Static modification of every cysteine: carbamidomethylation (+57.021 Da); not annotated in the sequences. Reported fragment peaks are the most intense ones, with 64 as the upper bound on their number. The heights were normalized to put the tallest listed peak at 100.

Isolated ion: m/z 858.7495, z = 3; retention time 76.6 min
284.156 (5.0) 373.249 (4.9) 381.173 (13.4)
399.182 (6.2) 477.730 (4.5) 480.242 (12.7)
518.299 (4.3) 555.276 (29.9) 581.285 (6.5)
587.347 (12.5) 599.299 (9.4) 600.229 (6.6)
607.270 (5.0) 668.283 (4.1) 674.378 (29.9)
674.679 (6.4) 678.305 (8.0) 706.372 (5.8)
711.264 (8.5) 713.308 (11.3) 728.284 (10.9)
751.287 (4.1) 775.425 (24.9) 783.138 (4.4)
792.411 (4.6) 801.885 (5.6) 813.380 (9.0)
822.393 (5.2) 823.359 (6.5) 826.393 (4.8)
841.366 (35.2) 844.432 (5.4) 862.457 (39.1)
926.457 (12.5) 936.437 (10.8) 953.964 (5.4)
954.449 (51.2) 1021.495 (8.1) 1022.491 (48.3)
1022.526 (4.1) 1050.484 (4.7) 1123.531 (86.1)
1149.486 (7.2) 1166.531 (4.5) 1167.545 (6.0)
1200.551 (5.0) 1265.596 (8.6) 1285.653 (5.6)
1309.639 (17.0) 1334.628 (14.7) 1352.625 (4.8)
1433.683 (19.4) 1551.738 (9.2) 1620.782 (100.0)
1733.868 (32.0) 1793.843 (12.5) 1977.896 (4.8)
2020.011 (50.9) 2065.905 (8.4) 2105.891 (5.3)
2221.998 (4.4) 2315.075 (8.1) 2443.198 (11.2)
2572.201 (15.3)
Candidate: IQSDYAYLPDVSVTCSTSDVVVR, 99%
Formula: C111H176N28O40S | Error: -2.0 ppm | Explained intensity: 65% | Bond coverage: 14 of 22 | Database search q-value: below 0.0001 | Protein match: Zona pellucida sperm-binding protein 3 (si:ch211-67f13.7, A0A8C9X1A7) | Residues: 94-116
Peak labels: y3 at 373.249; internal PDVS at 399.182; y5 at 587.347; internal PDVSVT at 599.299; b5 at 607.270; y6 at 674.378; b6 at 678.305; y7 at 775.425; y15-H2O²⁺ at 801.885; b7-H2O at 823.359; b7 at 841.366; y8 at 862.457; a8 at 926.457; b8-H2O at 936.437; b8 at 954.449; y9 at 1022.491; y10 at 1123.531; b10 at 1166.531; b10+i at 1167.545; b11 at 1265.596; y12 at 1309.639; b12-H2O at 1334.628; b12 at 1352.625; b13-H2O at 1433.683; y15 at 1620.782; y16 at 1733.868; y21-H2O at 2315.075

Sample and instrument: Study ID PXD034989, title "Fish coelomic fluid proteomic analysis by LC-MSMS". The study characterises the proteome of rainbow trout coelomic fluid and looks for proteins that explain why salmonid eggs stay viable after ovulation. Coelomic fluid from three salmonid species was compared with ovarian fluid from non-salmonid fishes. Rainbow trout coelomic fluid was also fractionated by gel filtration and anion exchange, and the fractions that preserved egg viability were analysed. Digestion was done with trypsin. MS instrument: timsTOF Pro.